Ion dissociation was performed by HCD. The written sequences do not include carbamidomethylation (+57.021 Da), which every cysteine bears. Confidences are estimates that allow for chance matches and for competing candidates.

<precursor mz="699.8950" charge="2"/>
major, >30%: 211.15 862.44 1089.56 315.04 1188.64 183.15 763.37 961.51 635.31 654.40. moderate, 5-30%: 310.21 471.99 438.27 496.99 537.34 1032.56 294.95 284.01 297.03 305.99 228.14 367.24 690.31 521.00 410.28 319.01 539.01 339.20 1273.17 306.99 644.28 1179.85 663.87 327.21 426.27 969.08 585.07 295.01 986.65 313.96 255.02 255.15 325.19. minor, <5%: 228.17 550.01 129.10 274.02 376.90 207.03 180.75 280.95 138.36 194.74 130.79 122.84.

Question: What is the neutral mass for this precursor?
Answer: Using (m/z − 1.00728) × 2, the mass is 1397.775 Da.

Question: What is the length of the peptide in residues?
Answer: Residue count: 14.

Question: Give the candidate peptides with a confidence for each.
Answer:
1. PLVGAVVQGTNSTR, 0.99

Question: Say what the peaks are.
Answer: 635.31 (y6), 763.37 (y7), 862.44 (y8), 961.51 (y9), 1032.56 (y10), 1089.56 (y11), 1188.64 (y12), 211.15 (b2), 310.21 (b3), 367.24 (b4), 438.27 (b5), 537.34 (b6), 183.15 (a2), 410.28 (a5), 228.14 (int. VQ), 327.21 (int. VVQ)

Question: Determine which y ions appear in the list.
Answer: y6, y7, y8, y9, y10, y11 and y12.

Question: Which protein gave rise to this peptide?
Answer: Glycerol kinase 2 (GK2, Q14410), residues 11 to 24.